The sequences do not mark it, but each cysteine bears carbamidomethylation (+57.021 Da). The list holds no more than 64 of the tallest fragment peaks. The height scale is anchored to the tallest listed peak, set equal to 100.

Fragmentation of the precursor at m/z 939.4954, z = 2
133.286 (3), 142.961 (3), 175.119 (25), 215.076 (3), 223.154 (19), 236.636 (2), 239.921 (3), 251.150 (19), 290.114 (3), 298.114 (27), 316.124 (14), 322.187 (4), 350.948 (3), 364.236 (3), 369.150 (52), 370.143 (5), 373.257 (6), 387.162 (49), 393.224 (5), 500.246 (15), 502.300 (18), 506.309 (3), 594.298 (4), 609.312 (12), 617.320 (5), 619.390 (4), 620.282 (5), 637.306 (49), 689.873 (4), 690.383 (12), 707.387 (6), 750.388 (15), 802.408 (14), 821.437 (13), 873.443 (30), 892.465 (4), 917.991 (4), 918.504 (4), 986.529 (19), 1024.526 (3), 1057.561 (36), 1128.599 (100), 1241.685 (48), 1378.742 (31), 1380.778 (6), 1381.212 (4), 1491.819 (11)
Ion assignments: 175.119 y1 | 373.257 y3 | 502.300 y4 | 617.320 y5 | 802.408 y7 | 873.443 y8 | 986.529 y9 | 1057.561 y10 | 1128.599 y11 | 1241.685 y12 | 1378.742 y13 | 689.873 y13(2+) | 1491.819 y14 | 215.076 b2 | 316.124 b3 | 387.162 b4 | 500.246 b5 | 637.306 b6 | 750.388 b7 | 821.437 b8 | 892.465 b9 | 298.114 b3-H2O | 369.150 b4-H2O | 620.282 b6-NH3 | 609.312 a6 | 223.154 internal-LH-CO | 251.150 internal-LH | 322.187 internal-ALH | 364.236 internal-LHI | 393.224 internal-HIAA
Proposed sequence: [Carbamyl]-GNTALHIAALAGQDEVVR
Est. probability: 99%
Formula: C79H132N26O27
Precursor error: +0.4 ppm
Intensity explained: 90%
Bonds covered: 14 of 17
Organism: Homo sapiens

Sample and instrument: Material from Homo sapiens was analysed. Conditions of this sample: material: lung tissue; clinical group: adjacent non-tumor lung; method: label-free LC-MS/MS, Q Exactive, basic reversed-phase fractionation; fraction: bRPLC fraction 08. Protease for the digest: trypsin. Fragmentation = HCD.